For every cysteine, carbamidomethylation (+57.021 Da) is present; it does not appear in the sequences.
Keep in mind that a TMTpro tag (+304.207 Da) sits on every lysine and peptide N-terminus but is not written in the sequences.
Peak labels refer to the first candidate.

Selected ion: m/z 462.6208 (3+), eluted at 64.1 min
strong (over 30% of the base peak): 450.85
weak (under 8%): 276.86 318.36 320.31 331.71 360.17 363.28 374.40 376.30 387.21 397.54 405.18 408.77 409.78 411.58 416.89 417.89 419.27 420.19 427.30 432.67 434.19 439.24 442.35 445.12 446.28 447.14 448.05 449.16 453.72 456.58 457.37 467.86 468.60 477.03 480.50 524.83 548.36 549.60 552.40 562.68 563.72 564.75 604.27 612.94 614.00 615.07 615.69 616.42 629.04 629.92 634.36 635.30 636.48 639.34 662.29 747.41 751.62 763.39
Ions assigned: y1 +K at 450.85 | y5++ at 420.19
Best hit: LESLSTK (probable)
PTMs: only the fixed ones | Chemical formula: C49[13C]14H110N10[15N]4O19 | Monoisotopic mass: 1384.8423 Da | Precursor mass error: -1.2 ppm | Explained intensity: 46% | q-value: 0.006 | Protein match: Perilipin-2 (Plin2, P43883) | Residues: 218-224 | Protein's organism: Mus musculus | Observed mass: 1384.841 Da | Order not shown by the fragments: L1-E2, S3-T6

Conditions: Taxonomy: Mus musculus. Sample conditions: material: liver; mixed channels: liver from 8 mouse strains (129S1/SvImJ, A/J, C57BL/6J, CAST/EiJ, NOD/ShiLtJ, NZO/HlLtJ, PWK/PhJ, WSB/EiJ). enzyme=trypsin. Spectra were acquired by CID fragmentation; the instrument was Orbitrap Eclipse. Fragment masses are of low resolution, good to about 0.5 m/z.